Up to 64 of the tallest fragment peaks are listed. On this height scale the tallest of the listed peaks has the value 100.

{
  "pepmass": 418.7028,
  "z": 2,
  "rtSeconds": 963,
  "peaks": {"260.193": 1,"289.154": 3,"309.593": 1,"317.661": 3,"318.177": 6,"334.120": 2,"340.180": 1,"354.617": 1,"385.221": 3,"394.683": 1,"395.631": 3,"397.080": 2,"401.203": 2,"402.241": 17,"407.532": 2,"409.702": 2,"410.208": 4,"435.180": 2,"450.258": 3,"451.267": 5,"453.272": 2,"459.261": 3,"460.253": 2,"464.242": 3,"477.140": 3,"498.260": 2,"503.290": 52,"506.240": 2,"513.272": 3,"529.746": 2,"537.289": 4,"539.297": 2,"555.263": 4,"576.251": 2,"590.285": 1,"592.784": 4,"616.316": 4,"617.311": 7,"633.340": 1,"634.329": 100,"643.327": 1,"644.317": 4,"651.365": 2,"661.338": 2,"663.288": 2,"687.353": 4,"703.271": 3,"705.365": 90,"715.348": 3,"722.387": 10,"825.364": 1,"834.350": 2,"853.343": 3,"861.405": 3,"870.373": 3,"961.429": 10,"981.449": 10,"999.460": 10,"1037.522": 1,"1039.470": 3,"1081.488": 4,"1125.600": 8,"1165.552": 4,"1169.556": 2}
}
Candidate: MAMTLGGR - 99%
Monoisotopic mass: 835.4044 Da | Intensity explained: 63% | From protein: AAA+ ATPase domain-containing protein (PDIGIT_LOCUS6185, A0A9W4UD28) | Protein's organism: Periconia digitata | Stretches of unproven order: G6-R8
Interpreted peaks:
- 289.15: y3
- 334.12: b3
- 385.22: y4-NH3
- 402.24: y4
- 409.70: prec-H2O(2+)
- 503.29: y5
- 616.32: y6-H2O
- 617.31: y6-NH3
- 634.33: y6
- 687.35: y7-H2O
- 705.37: y7

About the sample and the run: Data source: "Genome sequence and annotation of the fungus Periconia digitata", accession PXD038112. Organism: Periconia digitata. Conditions of this sample: strain: Y3 (CNCM I-4278); material: mycelium. Proteolysis was carried out with trypsin. The peptides were measured on timsTOF Pro.